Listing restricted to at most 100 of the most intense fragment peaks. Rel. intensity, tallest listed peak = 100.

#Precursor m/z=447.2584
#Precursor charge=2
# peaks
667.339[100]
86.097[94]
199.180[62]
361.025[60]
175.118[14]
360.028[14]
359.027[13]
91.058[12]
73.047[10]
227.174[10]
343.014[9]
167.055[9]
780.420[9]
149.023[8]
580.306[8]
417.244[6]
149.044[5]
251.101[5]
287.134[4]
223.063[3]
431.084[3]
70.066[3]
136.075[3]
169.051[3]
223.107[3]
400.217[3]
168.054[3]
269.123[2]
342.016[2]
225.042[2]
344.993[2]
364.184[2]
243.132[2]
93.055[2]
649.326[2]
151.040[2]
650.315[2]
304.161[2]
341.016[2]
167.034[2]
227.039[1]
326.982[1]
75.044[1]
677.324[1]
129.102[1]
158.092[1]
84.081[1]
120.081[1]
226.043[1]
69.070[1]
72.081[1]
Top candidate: LISYIER
Certainty: very high, 99%
PTMs: none; Molecular formula: C41H68N10O12; Calculated mass: 892.5018 Da; Matched intensity: 65%; Bonds covered: 6 of 6; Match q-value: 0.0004; Protein: Peptidoglycan hydrolase (SAMN05444388_11381, A0A1M5UBY8); Position in protein: 203-209; Species: Flavobacterium johnsoniae; Measured neutral mass: 892.502 Da; Order not fixed by the main ion series: none
Annotation: 175.118 y1 | 304.161 y2 | 417.244 y3 | 580.306 y4 | 667.339 y5 | 780.420 y6 | 227.174 b2 | 158.092 y1-NH3 | 287.134 y2-NH3 | 400.217 y3-NH3 | 649.326 y5-H2O | 650.315 y5-NH3 | 199.180 a2 | 223.107 int. SY-CO | 243.132 int. IE | 251.101 int. SY | 364.184 int. ISY | 86.097 imm(L/I) | 136.075 imm(Y)

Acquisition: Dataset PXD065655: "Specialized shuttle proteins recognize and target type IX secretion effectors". Sampled organism(s): Flavobacterium johnsoniae. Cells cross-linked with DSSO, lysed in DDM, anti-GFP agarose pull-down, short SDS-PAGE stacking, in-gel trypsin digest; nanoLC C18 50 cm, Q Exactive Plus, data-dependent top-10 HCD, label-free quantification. Sample details: strain: CJ1827 (streptomycin-resistant derivative of ATCC 17061); material: cell lysate; medium: Casitone Yeast Extract (CYE); extract: anti-GFP co-immunoprecipitation after DSSO cross-linking. The proteins underwent trypsin digestion. Spectra were acquired on Q Exactive Plus. Peaks come from MaxQuant's processed lists, in which most multiply charged fragments are given as 1+.